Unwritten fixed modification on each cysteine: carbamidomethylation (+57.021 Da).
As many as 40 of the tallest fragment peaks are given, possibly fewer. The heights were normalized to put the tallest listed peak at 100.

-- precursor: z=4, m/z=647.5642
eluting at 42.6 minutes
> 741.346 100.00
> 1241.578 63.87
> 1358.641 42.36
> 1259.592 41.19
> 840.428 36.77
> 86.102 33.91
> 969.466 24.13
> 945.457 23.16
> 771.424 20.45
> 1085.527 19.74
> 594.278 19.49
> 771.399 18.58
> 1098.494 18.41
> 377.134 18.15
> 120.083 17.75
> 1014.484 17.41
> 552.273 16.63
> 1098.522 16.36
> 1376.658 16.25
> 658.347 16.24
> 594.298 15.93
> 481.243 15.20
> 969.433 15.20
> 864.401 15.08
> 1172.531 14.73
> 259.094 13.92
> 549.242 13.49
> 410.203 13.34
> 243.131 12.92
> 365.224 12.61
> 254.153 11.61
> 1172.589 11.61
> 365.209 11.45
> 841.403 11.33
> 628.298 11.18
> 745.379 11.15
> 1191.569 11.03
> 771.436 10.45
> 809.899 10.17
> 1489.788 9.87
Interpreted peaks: y3+ +FAK at 365.224, y5+ +ND at 594.298, y6+ +F at 741.346, y7+ +V at 840.428, y8+ +E at 969.466, y9+ +E at 1098.522, b6+ at 658.347, b7+ +I at 771.424, b10++ +M[Oxidation]NA at 552.273, b13+ +SSV at 1376.658, b14++ +I at 745.379, b15++ +E at 809.899, b9-H2O+ at 1014.484, b10-H2O+ at 1085.527, b12-H2O+ at 1259.592, b13-H2O+ at 1358.641, EE internal at 259.094, Imm-F at 120.083
Match: AQLHHAIM[Oxidation]NASSVIEEVFNDFAK - high
Precursor error: -10.0 ppm | Cleavages seen: 10 of 22 | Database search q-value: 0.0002 | Protein's organism: Helicobacter pylori | Stretches of unproven order: A1-A6, M8-A10, S11-V13, N19-D20, F21-K23

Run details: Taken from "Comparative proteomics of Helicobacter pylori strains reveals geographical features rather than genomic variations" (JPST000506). Sample conditions: organism: Helicobacter pylori. The digesting enzyme was trypsin.